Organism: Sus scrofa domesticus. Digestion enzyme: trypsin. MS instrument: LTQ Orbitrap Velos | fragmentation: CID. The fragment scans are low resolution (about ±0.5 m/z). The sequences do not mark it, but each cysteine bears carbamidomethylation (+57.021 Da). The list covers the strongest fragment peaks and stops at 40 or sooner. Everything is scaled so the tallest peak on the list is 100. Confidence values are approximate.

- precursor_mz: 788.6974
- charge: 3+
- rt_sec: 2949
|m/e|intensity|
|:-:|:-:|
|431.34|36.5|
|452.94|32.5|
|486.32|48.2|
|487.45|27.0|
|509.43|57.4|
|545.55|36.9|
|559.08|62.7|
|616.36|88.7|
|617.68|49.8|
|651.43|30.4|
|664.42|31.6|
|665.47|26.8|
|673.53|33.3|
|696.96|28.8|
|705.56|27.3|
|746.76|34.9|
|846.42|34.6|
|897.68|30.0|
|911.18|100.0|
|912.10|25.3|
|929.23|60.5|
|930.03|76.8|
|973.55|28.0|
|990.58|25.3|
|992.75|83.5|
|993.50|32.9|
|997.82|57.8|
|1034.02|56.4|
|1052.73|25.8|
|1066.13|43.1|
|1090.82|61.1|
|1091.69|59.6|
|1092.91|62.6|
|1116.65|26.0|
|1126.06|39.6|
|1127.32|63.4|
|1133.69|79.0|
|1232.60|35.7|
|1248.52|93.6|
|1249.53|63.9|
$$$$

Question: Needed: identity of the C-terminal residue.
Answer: K, that is, lysine.

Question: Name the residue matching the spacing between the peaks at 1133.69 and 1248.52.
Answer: Observed 114.83, residue mass 115.03, matched to aspartate (D).

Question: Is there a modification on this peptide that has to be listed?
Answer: No modification to report.

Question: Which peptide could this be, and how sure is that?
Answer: IADAHRGPAQVDCWNEYFSK
Chance of being right: 0.99

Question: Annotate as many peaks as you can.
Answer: [(673.53, "y5"), (973.55, "y7"), (1133.69, "y8"), (1248.52, "y9"), (929.23, "y15^2"), (997.82, "y16^2"), (1090.82, "y18^2"), (1126.06, "y19^2"), (664.42, "b6"), (509.43, "b10^2"), (1116.65, "b11"), (559.08, "b11^2"), (616.36, "b12^2"), (846.42, "b15^2"), (911.18, "b16^2"), (992.75, "b17^2"), (1066.13, "b18^2"), (1249.53, "y9+i")]

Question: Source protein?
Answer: CFAP97 domain containing 1 (A0A8D1S5G6), residues 173 to 192; number of other genes with the same peptide: 2.